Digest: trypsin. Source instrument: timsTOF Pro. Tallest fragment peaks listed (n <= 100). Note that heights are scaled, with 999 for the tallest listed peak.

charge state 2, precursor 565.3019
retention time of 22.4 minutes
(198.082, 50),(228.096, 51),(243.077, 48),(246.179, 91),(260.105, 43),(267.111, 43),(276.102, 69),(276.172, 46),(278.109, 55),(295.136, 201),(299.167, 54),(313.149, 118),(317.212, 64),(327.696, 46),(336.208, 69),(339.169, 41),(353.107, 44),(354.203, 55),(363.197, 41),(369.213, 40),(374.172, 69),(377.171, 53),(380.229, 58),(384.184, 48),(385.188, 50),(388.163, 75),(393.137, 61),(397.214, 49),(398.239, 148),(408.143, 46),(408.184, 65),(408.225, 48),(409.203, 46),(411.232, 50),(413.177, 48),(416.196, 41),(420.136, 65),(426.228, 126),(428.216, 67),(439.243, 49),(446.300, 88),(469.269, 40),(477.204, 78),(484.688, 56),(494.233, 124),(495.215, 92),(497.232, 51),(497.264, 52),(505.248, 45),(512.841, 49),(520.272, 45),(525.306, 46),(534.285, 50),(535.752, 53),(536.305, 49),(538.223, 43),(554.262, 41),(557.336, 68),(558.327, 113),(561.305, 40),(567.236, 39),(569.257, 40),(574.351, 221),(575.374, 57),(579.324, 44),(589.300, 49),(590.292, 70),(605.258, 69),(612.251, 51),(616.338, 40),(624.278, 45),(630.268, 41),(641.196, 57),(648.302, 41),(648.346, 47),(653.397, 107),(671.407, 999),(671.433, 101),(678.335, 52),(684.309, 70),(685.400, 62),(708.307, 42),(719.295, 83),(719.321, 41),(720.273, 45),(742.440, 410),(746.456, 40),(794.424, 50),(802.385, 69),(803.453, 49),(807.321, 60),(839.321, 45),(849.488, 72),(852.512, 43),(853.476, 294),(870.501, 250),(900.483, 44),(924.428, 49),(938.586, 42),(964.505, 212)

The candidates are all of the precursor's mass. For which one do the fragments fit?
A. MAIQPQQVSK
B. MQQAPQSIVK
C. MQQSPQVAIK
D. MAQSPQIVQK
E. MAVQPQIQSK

MQQAPQSIVK, option B. b and y ions with a match: 0 for A, 10 for B, 4 for C, 0 for D and 0 for E.

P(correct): 0.99
Peak labels: 671.407 is y6, 742.440 is y7, 853.476 is y8-NH3, 870.501 is y8, 574.351 is y5, 295.136 is int. PQS-H2O, 313.149 is int. PQS, 653.397 is y6-H2O, 246.179 is y2, 446.300 is y4, 388.163 is b3, 684.309 is b6, 336.208 is y6 2+, 243.077 is b2-NH3, 384.184 is int. APQS, 327.696 is y6-NH3 2+, 260.105 is b2